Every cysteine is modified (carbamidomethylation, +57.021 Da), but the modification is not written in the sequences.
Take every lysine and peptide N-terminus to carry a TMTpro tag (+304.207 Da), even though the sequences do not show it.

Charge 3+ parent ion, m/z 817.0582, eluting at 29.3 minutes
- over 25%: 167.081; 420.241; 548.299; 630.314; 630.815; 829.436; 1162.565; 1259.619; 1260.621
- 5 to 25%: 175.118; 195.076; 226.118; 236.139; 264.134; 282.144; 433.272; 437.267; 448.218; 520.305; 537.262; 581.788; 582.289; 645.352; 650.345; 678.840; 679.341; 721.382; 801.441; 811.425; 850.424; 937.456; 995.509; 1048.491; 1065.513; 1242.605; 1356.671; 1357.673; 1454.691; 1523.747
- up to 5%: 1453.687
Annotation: {"b2": 548.30, "y12 iso1": 1260.62, "y12": 1259.62, "y11": 1162.57, "b1": 420.24, "b5": 829.44, "y12 2+ iso1": 630.82, "y12 2+": 630.31, "y9": 937.46, "y13 2+ iso1": 679.34, "y7": 721.38, "internal-PPS-H2O": 264.13, "b3": 645.35, "a5": 801.44, "y13 2+": 678.84, "a2": 520.31, "y11 2+ iso1": 582.29, "b5-H2O": 811.43, "b7-H3PO4": 995.51, "y5": 537.26, "y11 2+": 581.79, "y10": 1065.51, "internal-PPS": 282.14, "y13": 1356.67, "y8": 850.42, "y1": 175.12, "y6": 650.35, "y10-NH3": 1048.49, "internal-QP": 226.12}
Candidates, best first:
  DQPPSPS(ph)PPPQSEALSSTSR: secure
Molecular formula: C94[13C]7H163N26[15N]2O40P
Monoisotopic mass: 2448.1495 Da
Error: +1.4 ppm
Cleavages seen: 14 of 19
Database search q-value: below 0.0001
Stretches of unproven order: P4-S5, P6-S7, S16-S19

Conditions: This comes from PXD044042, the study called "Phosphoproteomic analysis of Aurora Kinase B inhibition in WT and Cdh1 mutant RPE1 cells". Source species: Homo sapiens. Conditions of this sample: strain: RPE1; material: cells; tmt mix: wild type and Cdh1 mutant, barasertib and untreated. For digestion, trypsin was used. Run on Orbitrap Eclipse, fragmented with HCD.